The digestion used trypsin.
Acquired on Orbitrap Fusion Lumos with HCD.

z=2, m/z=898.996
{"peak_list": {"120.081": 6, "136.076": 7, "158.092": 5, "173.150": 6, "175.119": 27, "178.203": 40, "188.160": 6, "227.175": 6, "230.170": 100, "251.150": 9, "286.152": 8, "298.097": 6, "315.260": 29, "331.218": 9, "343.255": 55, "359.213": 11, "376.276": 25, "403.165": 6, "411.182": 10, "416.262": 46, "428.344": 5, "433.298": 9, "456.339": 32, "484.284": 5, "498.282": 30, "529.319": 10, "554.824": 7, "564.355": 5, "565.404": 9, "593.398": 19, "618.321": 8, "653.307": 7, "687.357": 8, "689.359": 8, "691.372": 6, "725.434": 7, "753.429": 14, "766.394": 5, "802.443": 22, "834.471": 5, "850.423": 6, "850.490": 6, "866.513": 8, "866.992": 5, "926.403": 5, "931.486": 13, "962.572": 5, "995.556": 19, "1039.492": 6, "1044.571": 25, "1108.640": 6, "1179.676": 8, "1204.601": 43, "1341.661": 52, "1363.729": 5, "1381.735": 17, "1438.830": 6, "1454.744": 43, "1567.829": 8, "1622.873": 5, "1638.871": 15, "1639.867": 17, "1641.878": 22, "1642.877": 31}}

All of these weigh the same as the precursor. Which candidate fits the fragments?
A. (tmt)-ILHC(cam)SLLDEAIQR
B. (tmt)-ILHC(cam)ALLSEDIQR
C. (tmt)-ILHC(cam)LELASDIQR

The answer is (tmt)-ILHC(cam)LELASDIQR, option C.

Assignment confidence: 0.99
Ions assigned: tag ion (230.17), b1 (343.26), y11 (1341.66), y3 (416.26), y10 (1204.60), y12 (1454.74), b2 (456.34), b6++ (498.28), a1 (315.26), y1 (175.12), y9 (1044.57), y7 (802.44), b3 (593.40), b6 (995.56), b10 (1381.74), b4 (753.43), y8 (931.49), int(LHC(cam)) (411.18), int(LH) (251.15), a3 (565.40), b5 (866.51), y6 (689.36), b8 (1179.68), y5 (618.32), y2-NH3 (286.15), b7++ (554.82), a4 (725.43), int(HC(cam)) (298.10), b7 (1108.64), b10++ (691.37), int(C(cam)LE) (403.17), b10-H2O (1363.73), b12 (1622.87), y1-NH3 (158.09), a2 (428.34)